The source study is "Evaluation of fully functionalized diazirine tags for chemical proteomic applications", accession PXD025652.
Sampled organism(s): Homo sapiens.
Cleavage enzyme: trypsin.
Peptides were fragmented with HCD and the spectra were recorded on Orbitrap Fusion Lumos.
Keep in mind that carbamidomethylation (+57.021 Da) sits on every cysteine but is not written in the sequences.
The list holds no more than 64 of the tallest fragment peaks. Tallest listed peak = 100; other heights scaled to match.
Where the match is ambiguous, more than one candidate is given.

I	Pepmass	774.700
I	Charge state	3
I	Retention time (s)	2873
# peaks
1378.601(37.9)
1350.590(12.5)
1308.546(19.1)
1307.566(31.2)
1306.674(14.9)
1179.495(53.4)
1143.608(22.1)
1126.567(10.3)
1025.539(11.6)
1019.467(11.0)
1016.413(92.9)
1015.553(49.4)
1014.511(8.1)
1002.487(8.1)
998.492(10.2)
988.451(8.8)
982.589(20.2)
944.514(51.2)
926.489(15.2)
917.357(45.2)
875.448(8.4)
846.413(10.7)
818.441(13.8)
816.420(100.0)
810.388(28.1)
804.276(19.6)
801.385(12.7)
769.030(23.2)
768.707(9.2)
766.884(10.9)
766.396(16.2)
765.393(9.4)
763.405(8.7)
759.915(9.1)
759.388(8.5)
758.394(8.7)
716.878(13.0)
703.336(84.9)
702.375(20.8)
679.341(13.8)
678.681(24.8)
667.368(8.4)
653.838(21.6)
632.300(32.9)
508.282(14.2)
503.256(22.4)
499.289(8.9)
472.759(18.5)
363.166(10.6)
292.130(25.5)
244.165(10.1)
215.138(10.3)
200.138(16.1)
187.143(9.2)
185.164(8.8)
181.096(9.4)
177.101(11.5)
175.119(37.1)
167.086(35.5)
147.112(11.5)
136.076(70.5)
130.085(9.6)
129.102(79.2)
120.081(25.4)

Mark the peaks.
136.076 -> immonium Y, 175.119 -> y1, 200.138 -> internal AK, 292.130 -> internal YQ, 363.166 -> internal YQA, 472.759 -> y8^2+, 503.256 -> y4, 508.282 -> y9^2+, 632.300 -> y5, 653.838 -> y11^2+, 678.681 -> y17^3+, 703.336 -> y6, 759.915 -> y13^2+, 768.707 -> prec-H2O^3+, 769.030 -> prec-NH3^3+, 801.385 -> b13-H2O^2+, 804.276 -> b6, 810.388 -> b13^2+, 816.420 -> y7, 917.357 -> b7, 944.514 -> y8, 1015.553 -> y9, 1143.608 -> y10, 1179.495 -> b9, 1306.674 -> y11, 1307.566 -> b10, 1350.590 -> a11, 1378.601 -> b11

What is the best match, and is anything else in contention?
(ac)-MDDREDLVYQAKLAEQAER (confidence 0.99)